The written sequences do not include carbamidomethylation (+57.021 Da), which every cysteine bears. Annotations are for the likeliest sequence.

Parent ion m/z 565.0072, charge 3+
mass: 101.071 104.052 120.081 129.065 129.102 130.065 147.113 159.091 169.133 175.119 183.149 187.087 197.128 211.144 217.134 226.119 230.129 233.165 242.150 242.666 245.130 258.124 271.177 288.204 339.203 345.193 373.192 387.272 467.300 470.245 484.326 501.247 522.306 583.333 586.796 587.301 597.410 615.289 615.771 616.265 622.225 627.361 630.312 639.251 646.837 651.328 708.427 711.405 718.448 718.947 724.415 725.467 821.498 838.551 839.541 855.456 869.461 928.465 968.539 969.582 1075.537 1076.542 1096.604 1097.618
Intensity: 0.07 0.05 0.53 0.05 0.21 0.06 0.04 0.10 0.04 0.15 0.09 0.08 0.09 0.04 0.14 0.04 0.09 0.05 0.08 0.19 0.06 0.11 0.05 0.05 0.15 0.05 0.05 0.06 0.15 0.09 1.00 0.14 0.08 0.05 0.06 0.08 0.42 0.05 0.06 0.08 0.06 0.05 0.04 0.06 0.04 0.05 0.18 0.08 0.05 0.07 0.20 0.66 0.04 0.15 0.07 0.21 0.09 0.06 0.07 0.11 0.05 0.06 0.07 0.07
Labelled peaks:
101.071 Imm-Q
104.052 Imm-M
159.091 Imm-W
169.133 int. PV-CO
175.119 y(1)
183.149 int. PL-CO
197.128 int. PV
211.144 int. PL
230.129 a(2)
242.150 int. LQ
242.666 y(4)^2
245.130 int. ML
258.124 b(2)
271.177 y(2)-NH3
288.204 y(2)
339.203 int. PLQ
373.192 int. LQM
387.272 y(3)
467.300 y(4)-NH3
470.245 int. PLQM
484.326 y(4)
501.247 int. QMLQ
597.410 y(5)
718.448 y(12)^2
718.947 y(12)^2 isotope
724.415 b(6)
725.467 y(6)
838.551 y(7)
855.456 b(7)
968.539 b(8)
1096.604 b(9)
Best match: AWKPLQMLQLPVLR (prob. 99%)
Mods: none
Theoretical neutral mass: 1691.9909 Da
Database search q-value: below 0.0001
Protein match: 5'-3' exoribonuclease, putative (TGME49_305780, S8EYJ2)
Order taken from the database: A1-W2, K3-Q6

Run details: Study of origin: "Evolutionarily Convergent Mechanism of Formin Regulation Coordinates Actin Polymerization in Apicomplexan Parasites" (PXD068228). Sample organism: Toxoplasma gondii ME49. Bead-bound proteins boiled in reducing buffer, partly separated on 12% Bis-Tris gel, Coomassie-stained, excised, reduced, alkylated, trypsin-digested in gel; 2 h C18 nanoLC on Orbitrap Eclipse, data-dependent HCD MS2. Sample conditions: strain: ME49; extract: in-gel tryptic digest. Enzymatic digestion was performed using trypsin. Instrument used: Orbitrap Eclipse.